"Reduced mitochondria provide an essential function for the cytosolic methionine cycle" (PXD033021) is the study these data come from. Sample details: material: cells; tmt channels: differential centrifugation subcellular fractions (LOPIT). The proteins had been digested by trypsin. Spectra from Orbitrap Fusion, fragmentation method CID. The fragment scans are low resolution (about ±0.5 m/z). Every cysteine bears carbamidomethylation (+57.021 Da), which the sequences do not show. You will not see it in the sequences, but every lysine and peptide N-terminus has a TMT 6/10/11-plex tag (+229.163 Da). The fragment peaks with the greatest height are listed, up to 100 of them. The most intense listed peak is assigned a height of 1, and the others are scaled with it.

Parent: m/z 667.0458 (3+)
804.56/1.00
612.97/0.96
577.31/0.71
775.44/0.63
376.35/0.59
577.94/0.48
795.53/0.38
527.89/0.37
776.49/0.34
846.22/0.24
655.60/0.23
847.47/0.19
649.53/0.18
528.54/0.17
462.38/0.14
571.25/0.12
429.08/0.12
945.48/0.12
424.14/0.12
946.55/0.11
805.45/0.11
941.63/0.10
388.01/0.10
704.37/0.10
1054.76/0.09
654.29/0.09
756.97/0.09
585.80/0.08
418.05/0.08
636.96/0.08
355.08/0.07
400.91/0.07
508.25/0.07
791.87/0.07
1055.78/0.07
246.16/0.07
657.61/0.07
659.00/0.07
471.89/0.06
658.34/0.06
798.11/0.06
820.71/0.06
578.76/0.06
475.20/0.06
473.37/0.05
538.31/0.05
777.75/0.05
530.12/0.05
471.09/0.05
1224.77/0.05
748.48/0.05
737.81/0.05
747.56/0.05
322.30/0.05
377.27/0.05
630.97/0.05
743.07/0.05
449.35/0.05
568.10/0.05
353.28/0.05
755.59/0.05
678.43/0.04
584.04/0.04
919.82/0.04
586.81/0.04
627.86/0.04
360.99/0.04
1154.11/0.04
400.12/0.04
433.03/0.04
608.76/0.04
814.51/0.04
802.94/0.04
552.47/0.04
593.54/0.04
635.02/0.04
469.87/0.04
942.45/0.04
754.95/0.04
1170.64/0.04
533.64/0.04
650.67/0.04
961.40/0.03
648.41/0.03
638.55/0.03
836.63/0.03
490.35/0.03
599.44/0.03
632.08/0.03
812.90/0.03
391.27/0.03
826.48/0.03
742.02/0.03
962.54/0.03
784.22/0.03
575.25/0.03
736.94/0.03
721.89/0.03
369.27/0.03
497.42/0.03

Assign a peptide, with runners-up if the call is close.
{"EIVPSWLVAPFLGDAR": "near certain, 99%"}

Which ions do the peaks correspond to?
246.16 y(2), 418.05 y(4), 424.14 y(8)++, 527.89 b(7)++, 571.25 b(3), 577.31 b(8)++, 612.97 b(9)++, 678.43 y(6), 775.44 y(7), 776.49 y(7) isotope, 846.22 y(8), 941.63 b(6), 942.45 b(6) isotope, 945.48 y(9), 1054.76 b(7), 1055.78 b(7) isotope, 1224.77 b(9)

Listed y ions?
y2, y4, y6, y7, y8 and y9.